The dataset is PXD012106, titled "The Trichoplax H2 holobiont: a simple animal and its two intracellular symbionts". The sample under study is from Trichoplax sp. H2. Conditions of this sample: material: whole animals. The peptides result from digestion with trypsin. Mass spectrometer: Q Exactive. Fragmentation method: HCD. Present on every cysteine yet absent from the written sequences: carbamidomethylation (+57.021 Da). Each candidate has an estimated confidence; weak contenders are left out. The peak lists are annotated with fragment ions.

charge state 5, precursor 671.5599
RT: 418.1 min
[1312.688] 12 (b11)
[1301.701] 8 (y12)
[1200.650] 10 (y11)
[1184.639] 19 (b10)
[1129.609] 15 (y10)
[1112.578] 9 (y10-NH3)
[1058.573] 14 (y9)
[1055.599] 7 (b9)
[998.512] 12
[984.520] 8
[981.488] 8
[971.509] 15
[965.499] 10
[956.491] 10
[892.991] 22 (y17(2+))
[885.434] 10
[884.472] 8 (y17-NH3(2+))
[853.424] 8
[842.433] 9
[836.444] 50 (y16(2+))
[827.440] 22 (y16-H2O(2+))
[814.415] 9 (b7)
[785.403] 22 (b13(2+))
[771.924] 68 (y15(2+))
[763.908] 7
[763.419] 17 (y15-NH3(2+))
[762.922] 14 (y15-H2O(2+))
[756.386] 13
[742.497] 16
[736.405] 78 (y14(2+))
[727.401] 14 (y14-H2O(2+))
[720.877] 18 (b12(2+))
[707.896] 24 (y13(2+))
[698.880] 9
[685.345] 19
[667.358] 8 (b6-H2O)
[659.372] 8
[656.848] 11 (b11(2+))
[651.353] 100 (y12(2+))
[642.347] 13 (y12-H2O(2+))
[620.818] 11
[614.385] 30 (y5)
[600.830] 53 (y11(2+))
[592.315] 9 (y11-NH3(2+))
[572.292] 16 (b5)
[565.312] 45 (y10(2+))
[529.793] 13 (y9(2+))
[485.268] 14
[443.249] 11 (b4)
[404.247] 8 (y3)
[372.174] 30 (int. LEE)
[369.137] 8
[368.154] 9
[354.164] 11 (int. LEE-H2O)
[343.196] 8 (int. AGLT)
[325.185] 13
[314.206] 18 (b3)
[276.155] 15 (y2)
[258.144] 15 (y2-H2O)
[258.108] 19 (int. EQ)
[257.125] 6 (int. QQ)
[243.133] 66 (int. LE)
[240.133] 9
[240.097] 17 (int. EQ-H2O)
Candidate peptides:
* SILEEIEKLEQQELEAGLTAASNDKPLKEK (99%)
Modified residues: none
Theoretical neutral mass: 3352.7613 Da
Error: +0.5 ppm
Cleavages seen: 20 of 29
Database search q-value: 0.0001
Protein: Wbp11/ELF5/Saf1 N-terminal domain-containing protein (TRIADDRAFT_53057, B3RN67)
Location: 52-81
Observed mass: 3352.763 Da